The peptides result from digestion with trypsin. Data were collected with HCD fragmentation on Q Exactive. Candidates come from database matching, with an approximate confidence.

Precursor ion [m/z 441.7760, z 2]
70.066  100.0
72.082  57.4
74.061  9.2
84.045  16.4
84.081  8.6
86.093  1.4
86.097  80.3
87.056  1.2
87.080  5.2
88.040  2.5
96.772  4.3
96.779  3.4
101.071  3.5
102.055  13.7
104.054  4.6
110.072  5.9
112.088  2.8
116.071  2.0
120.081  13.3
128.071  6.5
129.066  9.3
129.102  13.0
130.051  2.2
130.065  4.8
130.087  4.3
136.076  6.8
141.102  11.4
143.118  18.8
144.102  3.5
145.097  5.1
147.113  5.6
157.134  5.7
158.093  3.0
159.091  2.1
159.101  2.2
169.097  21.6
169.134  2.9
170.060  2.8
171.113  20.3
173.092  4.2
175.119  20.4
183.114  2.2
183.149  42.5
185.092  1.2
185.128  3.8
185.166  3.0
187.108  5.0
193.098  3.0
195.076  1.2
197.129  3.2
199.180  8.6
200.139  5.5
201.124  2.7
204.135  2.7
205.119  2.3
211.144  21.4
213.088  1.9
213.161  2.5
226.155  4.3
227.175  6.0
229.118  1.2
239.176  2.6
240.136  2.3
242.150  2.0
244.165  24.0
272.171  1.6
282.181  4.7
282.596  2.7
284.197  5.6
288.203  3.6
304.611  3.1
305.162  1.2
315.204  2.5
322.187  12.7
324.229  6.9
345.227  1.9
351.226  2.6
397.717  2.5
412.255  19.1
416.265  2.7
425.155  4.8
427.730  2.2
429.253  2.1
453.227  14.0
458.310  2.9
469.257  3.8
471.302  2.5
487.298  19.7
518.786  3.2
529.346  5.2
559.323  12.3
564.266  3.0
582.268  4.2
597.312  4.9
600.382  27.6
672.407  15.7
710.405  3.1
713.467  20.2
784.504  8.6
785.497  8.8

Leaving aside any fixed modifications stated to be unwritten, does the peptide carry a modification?
No, none.

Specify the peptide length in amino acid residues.
Its length is 8 residues.

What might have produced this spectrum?
PILFPAPK (99%)

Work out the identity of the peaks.
147.11  y(1)
244.17  y(2)
315.20  y(3)
412.26  y(4)
559.32  y(5)
672.41  y(6)
785.50  y(7)
211.14  b(2)
324.23  b(3)
471.30  b(4)
129.10  y(1)-H2O
130.09  y(1)-NH3
226.16  y(2)-H2O
183.15  a(2)
429.25  internal LFPA
70.07  Imm-P
84.08  Imm-K-NH3
86.10  Imm-L/I
120.08  Imm-F